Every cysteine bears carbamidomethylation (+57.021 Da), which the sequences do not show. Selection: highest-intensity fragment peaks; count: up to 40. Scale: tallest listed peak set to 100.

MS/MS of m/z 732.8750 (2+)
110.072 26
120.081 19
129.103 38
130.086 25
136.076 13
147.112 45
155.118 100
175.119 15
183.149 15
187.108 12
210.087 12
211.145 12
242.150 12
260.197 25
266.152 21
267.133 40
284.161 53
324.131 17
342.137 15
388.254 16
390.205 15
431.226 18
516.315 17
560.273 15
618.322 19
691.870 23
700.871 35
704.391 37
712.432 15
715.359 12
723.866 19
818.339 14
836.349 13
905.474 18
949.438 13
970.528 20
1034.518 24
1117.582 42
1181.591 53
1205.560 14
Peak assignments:
y1 147.112
y2 260.197
y3 388.254
y4 516.315
y7 905.474
y8 1034.518
y9 1181.591
b2 284.161
b3 431.226
b4 560.273
b6 836.349
b7 949.438
b9 1205.560
y1-H2O 129.103
y1-NH3 130.086
y6-CH4SO 712.432
y9-CH4SO 1117.582
b2-H2O 266.152
b2-NH3 267.133
b6-H2O 818.339
precursor-CH4SO²⁺ 700.871
precursor-H2O²⁺ 723.866
internal-IQ 242.150
immonium F 120.081
Putative IDs:
1. [Delta:H(2)C(2)]-EKFEEM[Oxidation]IQQIK, 0.90
Mods: an acetaldehyde adduct on the N-terminus and oxidation on M6 | Theoretical neutral mass: 1463.7330 Da | Cleavages seen: 8 of 10 | Observed mass: 1463.735 Da

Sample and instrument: For digestion, trypsin was used. The data were collected using HCD fragmentation.